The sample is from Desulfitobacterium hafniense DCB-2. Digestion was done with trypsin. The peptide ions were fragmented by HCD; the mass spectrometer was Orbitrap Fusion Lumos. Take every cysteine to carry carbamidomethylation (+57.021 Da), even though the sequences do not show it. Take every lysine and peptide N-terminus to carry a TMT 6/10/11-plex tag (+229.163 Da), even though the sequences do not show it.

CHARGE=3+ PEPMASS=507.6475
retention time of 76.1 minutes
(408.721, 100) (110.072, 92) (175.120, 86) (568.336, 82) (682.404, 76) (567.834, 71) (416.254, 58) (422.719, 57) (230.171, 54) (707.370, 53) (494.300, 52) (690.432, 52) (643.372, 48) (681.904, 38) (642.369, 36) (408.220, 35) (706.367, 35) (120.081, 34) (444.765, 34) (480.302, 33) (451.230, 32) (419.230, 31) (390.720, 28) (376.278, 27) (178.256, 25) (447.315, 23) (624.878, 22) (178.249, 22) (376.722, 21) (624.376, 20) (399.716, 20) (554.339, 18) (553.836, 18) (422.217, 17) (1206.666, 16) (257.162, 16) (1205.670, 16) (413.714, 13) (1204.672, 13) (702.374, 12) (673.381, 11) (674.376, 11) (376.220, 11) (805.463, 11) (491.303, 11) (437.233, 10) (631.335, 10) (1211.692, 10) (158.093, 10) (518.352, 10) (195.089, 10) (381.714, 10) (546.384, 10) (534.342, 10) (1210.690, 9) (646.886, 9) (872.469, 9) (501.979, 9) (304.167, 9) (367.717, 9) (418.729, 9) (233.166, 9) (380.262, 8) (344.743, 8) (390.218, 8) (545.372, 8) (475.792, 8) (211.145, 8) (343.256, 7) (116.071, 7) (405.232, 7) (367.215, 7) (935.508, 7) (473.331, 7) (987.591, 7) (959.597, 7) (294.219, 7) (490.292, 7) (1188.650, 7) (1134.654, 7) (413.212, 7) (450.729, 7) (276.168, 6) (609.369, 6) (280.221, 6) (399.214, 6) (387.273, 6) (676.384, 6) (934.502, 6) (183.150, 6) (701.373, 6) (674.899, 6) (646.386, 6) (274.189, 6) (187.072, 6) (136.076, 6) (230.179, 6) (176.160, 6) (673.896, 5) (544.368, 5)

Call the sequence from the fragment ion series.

A neutral mass of 1519.921 Da follows from the precursor at m/z 507.6475 with charge 3+.

y ions: C-terminus first, starting mass water plus a proton (19.018):
y1 175.120: +156.102 = R
y2 274.189: +99.069 = V
y3 387.273: +113.084 = L/I
y4 534.342: +147.069 = F
y(n) 690.432: +156.090 = a mass that would fit R, or G + V
y(n) 805.463: +115.031 = D
y(n) 934.502: +129.039 = E
MH+ exceeds the last y ion by 586.43, corresponding to K(+229.16) with the terminal +229.16

From a start of one proton (1.007), the b ions read from the N-terminal end:
b(n) 987.591: +986.584 = a stretch of undetermined residues
b(n) 1134.654: +147.063 = F
The whole peptide (MH+ - H2O) lies 368.26 above the last b ion, matching a stretch of undetermined residues

Putting the steps together: KED[156.090]FLVR. This is not a full sequence. I and L are not distinguished.

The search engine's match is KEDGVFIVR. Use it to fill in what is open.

GV weighs 156.090, for the gap of 156.090.
Calculated mass 1519.913 Da; observed 1519.921 Da.

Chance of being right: 99%
Interpreted peaks: 120.081 [imm F], 158.093 [y1-NH3], 175.120 [y1], 230.171 [whole tag], 257.162 [y2-NH3], 274.189 [y2], 294.219 [b1^2+], 304.167 [internal GVF], 387.273 [y3], 416.254 [b3^2+], 444.765 [b4^2+], 494.300 [b5^2+], 534.342 [y4], 567.834 [b6^2+], 568.336 [b6^2+ iso1], 624.376 [b7^2+], 624.878 [b7^2+ iso1], 690.432 [y6], 805.463 [y7], 934.502 [y8], 959.597 [a5], 987.591 [b5], 1134.654 [b6]